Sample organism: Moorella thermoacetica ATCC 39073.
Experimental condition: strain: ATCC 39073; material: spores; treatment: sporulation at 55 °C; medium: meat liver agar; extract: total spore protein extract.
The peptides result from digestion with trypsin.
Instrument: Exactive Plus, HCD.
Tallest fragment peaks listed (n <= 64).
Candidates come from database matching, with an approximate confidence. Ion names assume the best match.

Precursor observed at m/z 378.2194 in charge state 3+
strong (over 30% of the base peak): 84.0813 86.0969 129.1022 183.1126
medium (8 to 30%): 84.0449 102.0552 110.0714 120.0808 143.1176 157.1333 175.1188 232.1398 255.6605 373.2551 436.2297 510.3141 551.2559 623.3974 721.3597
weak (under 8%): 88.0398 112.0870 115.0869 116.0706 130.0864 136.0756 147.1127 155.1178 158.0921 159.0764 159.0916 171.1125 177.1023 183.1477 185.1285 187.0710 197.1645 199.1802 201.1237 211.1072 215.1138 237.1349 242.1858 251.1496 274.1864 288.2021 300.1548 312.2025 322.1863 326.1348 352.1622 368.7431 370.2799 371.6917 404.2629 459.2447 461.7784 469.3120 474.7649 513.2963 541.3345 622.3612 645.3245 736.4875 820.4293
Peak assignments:
| m/z | ion |
|---|---|
| 175.1188 | y(1) |
| 232.1398 | y(2) |
| 436.2297 | y(4) |
| 551.2559 | y(5) |
| 721.3597 | y(7) |
| 820.4293 | y(8) |
| 474.7649 | y(9)^2 |
| 185.1285 | b(2) |
| 469.3120 | b(5) |
| 158.0921 | y(1)-NH3 |
| 215.1138 | y(2)-NH3 |
| 157.1333 | a(2) |
| 84.0813 | immonium K-NH3 |
| 86.0969 | immonium L/I |
| 112.0870 | immonium R-NH3 |
| 120.0808 | immonium F |
Candidates: {"AIKVGIN(+0.98)GFGR": "confident"}
Modified residues: deamidation on N7; Theoretical neutral mass: 1131.6400 Da; Matched intensity: 44%; Bonds covered: 8 of 10; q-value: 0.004; Measured neutral mass: 1131.636 Da; Order taken from the database: A1-I2, G8-F9